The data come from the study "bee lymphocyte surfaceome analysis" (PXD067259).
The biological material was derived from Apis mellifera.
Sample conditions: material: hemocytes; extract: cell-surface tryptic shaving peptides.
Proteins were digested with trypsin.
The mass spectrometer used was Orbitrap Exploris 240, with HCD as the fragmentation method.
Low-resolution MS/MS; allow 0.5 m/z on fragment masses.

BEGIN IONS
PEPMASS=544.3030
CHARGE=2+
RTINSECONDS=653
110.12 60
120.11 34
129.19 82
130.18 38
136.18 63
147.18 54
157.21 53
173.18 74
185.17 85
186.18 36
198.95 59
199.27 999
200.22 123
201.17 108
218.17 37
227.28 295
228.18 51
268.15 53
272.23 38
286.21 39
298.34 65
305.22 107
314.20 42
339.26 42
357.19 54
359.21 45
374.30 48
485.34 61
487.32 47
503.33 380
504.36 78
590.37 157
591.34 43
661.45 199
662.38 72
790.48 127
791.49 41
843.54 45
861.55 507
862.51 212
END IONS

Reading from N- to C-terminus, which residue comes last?
K, that is, lysine.

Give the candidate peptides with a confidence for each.
LIAEASPTSAK
Assignment confidence: 99%

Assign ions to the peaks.
a2 (199.27), y9 (861.55), y5 (503.33), b2 (227.28), y9 13C (862.51), y7 (661.45), y6 (590.37), y8 (790.48), y3 (305.22), y1-H2O (129.19), y5 13C (504.36), y7 13C (662.38), b3 (298.34), y5-H2O (485.34), y1 (147.18), y9-H2O (843.54), y6 13C (591.34), y8 13C (791.49), y2 (218.17)

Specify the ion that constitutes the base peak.
m/z 199.27: a2, the first 2 residues (LI), charge 1+, minus CO.

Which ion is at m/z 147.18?
m/z 147.18 = y1; the last residue (K), charge 1+.

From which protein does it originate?
NADH dehydrogenase [ubiquinone] iron-sulfur protein 6, mitochondrial (412328, A0A7M7R9S1), residues 72 to 82.

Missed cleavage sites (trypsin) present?
No.